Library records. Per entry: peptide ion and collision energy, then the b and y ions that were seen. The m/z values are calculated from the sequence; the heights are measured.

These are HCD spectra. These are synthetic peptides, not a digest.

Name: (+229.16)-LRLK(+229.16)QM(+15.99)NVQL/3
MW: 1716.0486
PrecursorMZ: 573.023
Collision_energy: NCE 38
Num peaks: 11
132.102 100 y1
250.181 36 b2(2+)
260.160 71 y2
343.254 21 b1
359.229 14 y3
485.352 36 b4(2+)
549.382 43 b5(2+)
622.899 7 b6(2+)
679.921 93 b7(2+)
729.455 43 b8(2+)
793.484 21 b9(2+)

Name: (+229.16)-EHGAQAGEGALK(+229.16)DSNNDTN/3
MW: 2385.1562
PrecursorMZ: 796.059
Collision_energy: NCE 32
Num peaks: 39
133.061 10 y1
234.108 14 y2
277.150 10 b3(2+)
312.669 13 b4(2+)
349.135 2 y3
359.213 7 b1
376.698 95 b5(2+)
412.217 60 b6(2+)
440.727 49 b7(2+)
463.178 3 y4
496.272 17 b2
505.249 54 b8(2+)
533.759 100 b9(2+)
553.293 10 b3
568.773 4 y8(2+)
569.278 62 b10(2+)
577.221 5 y5
624.330 29 b4
625.820 11 b11(2+)
664.253 2 y6
752.389 40 b5
804.449 75 b12(2+)
823.426 21 b6
861.962 37 b13(2+)
880.447 10 b7
905.478 15 b14(2+)
962.500 22 b15(2+)
1009.490 13 b8
1019.521 11 b16(2+)
1066.511 4 b9
1077.035 17 b17(2+)
1127.559 3 b18(2+)
1136.538 17 y8
1137.549 15 b10
1249.622 8 y9
1250.633 4 b11
1320.659 2 y10
1377.681 5 y11
1563.745 2 y13

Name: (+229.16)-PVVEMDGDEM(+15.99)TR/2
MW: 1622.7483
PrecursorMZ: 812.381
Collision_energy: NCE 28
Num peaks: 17
175.119 27 y1
276.167 5 y2
423.202 10 y3
426.291 43 b2
525.360 40 b3
552.245 64 y4
654.402 39 b4
724.293 75 y6
785.443 16 b5
839.320 7 y7
900.470 100 b6
970.360 15 y8
1072.518 50 b8
1099.403 13 y9
1198.471 10 y10
1201.561 15 b9
1348.596 6 b10

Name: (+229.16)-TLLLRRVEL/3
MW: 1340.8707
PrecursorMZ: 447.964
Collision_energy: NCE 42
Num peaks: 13
132.102 14 y1
331.218 74 b1
336.711 3 y5(2+)
413.789 11 b5(2+)
444.302 100 b2
449.795 12 y7(2+)
491.840 2 b6(2+)
506.337 8 y8(2+)
516.314 9 y4
557.386 36 b3
670.470 9 b4
672.415 2 y5
826.571 2 b5

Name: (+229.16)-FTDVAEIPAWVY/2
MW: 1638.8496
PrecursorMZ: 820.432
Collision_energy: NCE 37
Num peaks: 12
182.081 2 y1
281.150 3 y2
377.239 3 b1
478.286 2 b2
593.313 18 b3
635.319 1 y5
692.382 17 b4
763.419 22 b5
892.461 100 b6
1005.545 48 b7
1102.598 4 b8
1173.635 15 b9

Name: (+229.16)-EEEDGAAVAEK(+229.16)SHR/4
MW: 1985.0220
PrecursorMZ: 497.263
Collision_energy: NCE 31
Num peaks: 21
175.119 9 y1
312.178 2 y2
319.521 3 y6(3+)
352.543 6 y7(3+)
359.213 6 b1
376.223 5 y8(3+)
378.738 9 y4(2+)
399.210 4 y3
399.902 1 y9(3+)
443.259 17 y5(2+)
478.777 100 y6(2+)
488.255 20 b2
528.312 63 y7(2+)
563.830 69 y8(2+)
617.298 15 b3
627.859 11 y10(2+)
685.373 3 y11(2+)
732.325 9 b4
789.346 33 b5
860.383 16 b6
931.421 10 b7

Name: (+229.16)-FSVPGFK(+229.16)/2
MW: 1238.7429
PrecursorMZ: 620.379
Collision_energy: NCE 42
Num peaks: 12
339.213 2 y4(2+)
376.276 29 y1
377.239 40 b1
464.271 96 b2
523.344 8 y2
563.339 30 b3
580.366 13 y3
660.392 1 b4
677.418 100 y4
717.413 3 b5
776.487 5 y5
863.519 5 y6

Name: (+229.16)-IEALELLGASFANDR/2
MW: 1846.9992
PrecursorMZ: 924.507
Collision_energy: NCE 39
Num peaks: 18
175.119 93 y1
343.254 66 b1
404.189 10 y3
472.297 70 b2
543.334 55 b3
622.294 8 y5
656.418 47 b4
785.461 100 b5
837.385 41 y8
898.545 71 b6
950.469 30 y9
1011.629 24 b7
1063.553 26 y10
1068.650 13 b8
1192.596 21 y11
1305.680 24 y12
1376.717 25 y13
1505.759 42 y14